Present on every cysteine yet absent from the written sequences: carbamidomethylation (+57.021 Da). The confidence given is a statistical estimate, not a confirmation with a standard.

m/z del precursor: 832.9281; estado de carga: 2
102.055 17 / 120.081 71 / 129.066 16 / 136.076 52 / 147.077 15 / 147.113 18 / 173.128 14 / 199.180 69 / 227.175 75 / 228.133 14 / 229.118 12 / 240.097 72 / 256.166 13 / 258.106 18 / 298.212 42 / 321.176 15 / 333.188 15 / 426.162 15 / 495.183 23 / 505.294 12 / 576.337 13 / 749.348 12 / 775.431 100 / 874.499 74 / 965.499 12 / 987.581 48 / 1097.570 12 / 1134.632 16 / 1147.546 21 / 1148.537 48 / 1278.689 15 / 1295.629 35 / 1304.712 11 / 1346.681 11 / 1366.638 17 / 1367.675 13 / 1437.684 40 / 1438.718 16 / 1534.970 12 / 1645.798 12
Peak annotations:
m/z 102.055: a1
m/z 120.081: immonium F
m/z 129.066: internal-GA
m/z 147.113: y1
m/z 228.133: internal-VGA
m/z 240.097: b2-H2O
m/z 256.166: internal-AAL
m/z 258.106: b2
m/z 321.176: y3
m/z 426.162: b4-H2O
m/z 505.294: y5
m/z 576.337: y6
m/z 775.431: y9
m/z 874.499: y10
m/z 987.581: y11
m/z 1134.632: y12
m/z 1278.689: y14
Leading candidate: EQEGSFLVGAAAALSSK
Probability: 99%
Calculated monoisotopic mass: 1663.8417 Da | Backbone bonds with an ion: 10 of 16 | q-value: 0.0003 | Protein's organism: Bacillus amyloliquefaciens

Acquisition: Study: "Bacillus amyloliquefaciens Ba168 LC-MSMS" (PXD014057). The biological material was derived from Bacillus amyloliquefaciens. Recorded for this sample: strain: Ba168 (CGMCC 6462); material: culture supernatant proteins; medium: inorganic nitrogen medium (glucose, ammonium sulfate); time: 72 h; extract: ammonium sulfate precipitate, tryptic digest. For digestion, trypsin was used. Run on Q Exactive.